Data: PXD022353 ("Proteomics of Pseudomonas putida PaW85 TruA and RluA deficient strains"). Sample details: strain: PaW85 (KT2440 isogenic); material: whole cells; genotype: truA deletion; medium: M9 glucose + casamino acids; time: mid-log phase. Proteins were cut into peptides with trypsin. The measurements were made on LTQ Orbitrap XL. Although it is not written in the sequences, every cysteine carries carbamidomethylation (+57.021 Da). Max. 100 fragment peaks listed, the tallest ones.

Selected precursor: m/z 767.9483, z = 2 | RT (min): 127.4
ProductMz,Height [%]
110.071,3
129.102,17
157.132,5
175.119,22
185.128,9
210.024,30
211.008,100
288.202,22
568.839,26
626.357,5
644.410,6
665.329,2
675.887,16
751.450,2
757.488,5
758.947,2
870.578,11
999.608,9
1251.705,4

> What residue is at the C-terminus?
R = arginine.

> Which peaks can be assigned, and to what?
175.119 y_1 +R; 288.202 y_2 +I; 644.410 y_5 +KVE; 757.488 y_6 +I; 870.578 y_7 +L; 999.608 y_8 +E; 568.839 y_9^2 +H; 1251.705 y_10 +D; 626.357 y_10^2; 675.887 y_11^2 +V; 185.128 b_2 +AL; 665.329 b_6; 157.132 a_2; 758.947 parent-H2O^2; 110.071 imm H

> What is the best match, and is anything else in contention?
ALVDHELIKVEIR
Confidence: secure

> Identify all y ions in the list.
y1, y2, y5, y6, y7, y8, y9, y10 and y11.

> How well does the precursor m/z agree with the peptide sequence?
Expected m/z 767.9512; deviation -3.8 ppm.

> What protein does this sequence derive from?
RNA binding protein (PP_4720, Q88DU9), residues 40 to 52.